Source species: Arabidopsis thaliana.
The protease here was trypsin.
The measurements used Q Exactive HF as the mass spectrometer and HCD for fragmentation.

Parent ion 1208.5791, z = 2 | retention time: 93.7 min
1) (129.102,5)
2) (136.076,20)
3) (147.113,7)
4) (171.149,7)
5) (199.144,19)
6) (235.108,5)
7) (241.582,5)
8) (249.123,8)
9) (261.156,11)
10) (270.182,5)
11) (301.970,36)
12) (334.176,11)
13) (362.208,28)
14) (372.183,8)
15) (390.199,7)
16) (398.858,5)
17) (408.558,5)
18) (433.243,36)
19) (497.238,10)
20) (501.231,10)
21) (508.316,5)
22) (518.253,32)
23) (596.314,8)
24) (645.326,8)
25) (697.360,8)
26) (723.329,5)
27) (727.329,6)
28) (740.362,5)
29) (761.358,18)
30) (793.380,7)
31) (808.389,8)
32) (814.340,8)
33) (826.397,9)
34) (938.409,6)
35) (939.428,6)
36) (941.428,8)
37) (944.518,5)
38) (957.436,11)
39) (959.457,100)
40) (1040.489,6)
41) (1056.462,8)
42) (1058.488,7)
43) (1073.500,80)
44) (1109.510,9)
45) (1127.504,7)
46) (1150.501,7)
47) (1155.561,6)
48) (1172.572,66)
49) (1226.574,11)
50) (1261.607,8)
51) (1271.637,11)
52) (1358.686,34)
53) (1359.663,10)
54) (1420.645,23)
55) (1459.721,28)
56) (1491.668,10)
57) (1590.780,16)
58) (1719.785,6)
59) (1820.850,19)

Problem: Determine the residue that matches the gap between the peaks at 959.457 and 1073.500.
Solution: Gap of 114.043 observed, consistent with residue mass 114.043 for asparagine (N).

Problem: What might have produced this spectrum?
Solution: {"VVYAYTEMTSVVNPTGWQENK": "99%"}

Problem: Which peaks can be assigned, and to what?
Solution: 129.102: y1-H2O, 136.076: Y immonium, 147.113: y1, 171.149: a2, 199.144: b2, 235.108: int(YA), 261.156: y2, 334.176: int(VYA), 362.208: b3, 372.183: y3-H2O, 390.199: y3, 433.243: b4, 497.238: int(VYAY), 501.231: y4-NH3, 518.253: y4, 596.314: b5, 697.360: b6, 761.358: y6, 808.389: b7-H2O, 826.397: b7, 939.428: b8-H2O, 957.436: b8, 959.457: y8, 1040.489: b9-H2O, 1056.462: y9-NH3, 1058.488: b9, 1073.500: y9, 1109.510: y19++, 1127.504: b10-H2O, 1172.572: y10, 1226.574: b11-H2O, 1271.637: y11, 1358.686: y12, 1459.721: y13, 1590.780: y14, 1719.785: y15, 1820.850: y16

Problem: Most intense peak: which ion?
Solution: Assignment for m/z 959.457: y8, i.e. the last 8 residues (PTGWQENK), charge 1+.

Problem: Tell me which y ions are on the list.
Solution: y1, y2, y3, y4, y6, y8, y9, y10, y11, y12, y13, y14, y15, y16 and y19.

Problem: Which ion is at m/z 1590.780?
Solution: The annotation at m/z 1590.780 is y14, which stands for the last 14 residues (MTSVVNPTGWQENK), charge 1+.

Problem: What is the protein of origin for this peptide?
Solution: Pectinesterase PPME1 (PPME1, Q84WM7), residues 283 to 303 (other genes whose proteins hold it: 8).